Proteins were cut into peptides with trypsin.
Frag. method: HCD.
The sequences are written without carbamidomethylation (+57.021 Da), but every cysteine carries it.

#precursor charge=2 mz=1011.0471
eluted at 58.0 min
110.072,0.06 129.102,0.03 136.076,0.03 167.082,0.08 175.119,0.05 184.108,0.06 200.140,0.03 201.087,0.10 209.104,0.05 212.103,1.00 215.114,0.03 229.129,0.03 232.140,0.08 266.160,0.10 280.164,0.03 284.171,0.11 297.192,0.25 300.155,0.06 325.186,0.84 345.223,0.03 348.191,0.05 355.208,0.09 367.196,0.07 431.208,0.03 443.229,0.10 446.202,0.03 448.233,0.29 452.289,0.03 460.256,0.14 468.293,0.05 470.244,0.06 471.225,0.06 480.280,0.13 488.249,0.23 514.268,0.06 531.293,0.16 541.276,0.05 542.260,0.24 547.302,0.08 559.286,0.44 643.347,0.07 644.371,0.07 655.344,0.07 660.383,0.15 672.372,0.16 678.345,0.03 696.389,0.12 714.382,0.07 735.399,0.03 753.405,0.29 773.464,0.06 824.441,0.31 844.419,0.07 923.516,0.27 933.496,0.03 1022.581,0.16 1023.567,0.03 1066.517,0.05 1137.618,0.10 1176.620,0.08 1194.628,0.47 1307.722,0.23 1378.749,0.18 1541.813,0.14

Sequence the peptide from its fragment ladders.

At charge 2+, a precursor m/z of 1011.0471 gives a neutral mass of 2020.080 Da.

y series read C-terminus first; origin at water plus a proton (19.018):
y2 284.171: +265.153 = tentatively H + K, order unknown
y3 355.208: +71.037 = A
y4 468.293: +113.085 = L/I
y6 696.389: +228.096 = tentatively D + L/I, or E + V, or M + P, or N + N, order unknown
y7 753.405: +57.016 = G
y8 824.441: +71.036 = A
y9 923.516: +99.075 = V
y10 1022.581: +99.065 = V
y11 1137.618: +115.037 = D
y12 1194.628: +57.010 = G
y13 1307.722: +113.094 = L/I
y14 1378.749: +71.027 = A
y15 1541.813: +163.064 = Y
Last y ion to whole peptide (MH+): 479.27 = a gap (residues unknown)

From the N-terminus, the b series, with one proton (1.007) as its origin:
b? 367.196: +366.189 = a gap (residues unknown)
b? 480.280: +113.084 = L/I
b? 643.347: +163.067 = Y
b? 714.382: +71.035 = A

What the steps support is {366.189}LYALGDVVAG{228.096}LA{265.153}; they leave the rest open. Read L as L or I.

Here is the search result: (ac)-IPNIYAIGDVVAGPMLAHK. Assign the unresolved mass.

366.189 Da is (ac)-IPN, whose residues add up to 366.190.
228.096 Da is PM, whose residues add up to 228.093.
265.153 Da is HK, whose residues add up to 265.154.
Peptide mass: 2020.082 Da (calculated).

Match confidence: 0.99
Identified fragments:
- 110.072: imm H
- 129.102: y1-H2O+
- 136.076: imm Y
- 266.160: y2-H2O+
- 284.171: y2+
- 325.186: int. PNI
- 348.191: int. IYA
- 355.208: y3+
- 367.196: b3+
- 452.289: a4+
- 468.293: y4+
- 480.280: b4+
- 488.249: int. PNIY
- 559.286: int. PNIYA
- 643.347: b5+
- 672.372: int. PNIYAI
- 696.389: y6+
- 714.382: b6+
- 753.405: y7+
- 824.441: y8+
- 923.516: y9+
- 933.496: y18++
- 1022.581: y10+
- 1137.618: y11+
- 1176.620: y12-H2O+
- 1194.628: y12+
- 1307.722: y13+
- 1378.749: y14+
- 1541.813: y15+